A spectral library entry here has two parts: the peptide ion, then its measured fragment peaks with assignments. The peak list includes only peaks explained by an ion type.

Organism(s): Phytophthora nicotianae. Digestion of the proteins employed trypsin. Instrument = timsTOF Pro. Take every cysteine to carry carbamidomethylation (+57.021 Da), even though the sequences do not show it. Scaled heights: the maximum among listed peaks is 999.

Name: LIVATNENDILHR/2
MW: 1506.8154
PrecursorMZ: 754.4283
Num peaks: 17
312.181 17 y2
425.271 16 y3
538.351 26 y4
594.362 11 b6-H2O
653.380 17 y5
741.431 12 b7
767.418 57 y6
896.464 33 y7
1010.519 107 y8
1093.553 11 y9-H2O
1111.553 156 y9
1182.600 176 y10
1263.639 31 y11-H2O
1281.669 390 y11
1333.721 14 b12
1394.746 26 y12
1507.828 999 parent
Posterior probability: 90%

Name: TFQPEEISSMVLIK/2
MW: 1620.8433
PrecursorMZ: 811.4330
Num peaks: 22
221.131 26 a2
249.128 40 b2
326.247 123 int. VLI
373.283 17 y3
377.188 159 b3
472.348 19 y4
678.869 34 y12-NH3²⁺
690.423 45 y6
714.310 15 b6-H2O
732.338 37 b6
760.436 33 y7-NH3
777.457 204 y7
827.388 18 b7-H2O
845.408 82 b7
890.546 76 y8
932.433 23 b8
1019.589 55 y9
1228.638 15 y11-NH3
1245.684 999 y11
1355.727 180 y12-H2O
1373.736 498 y12
1621.855 674 parent
Posterior probability: 99%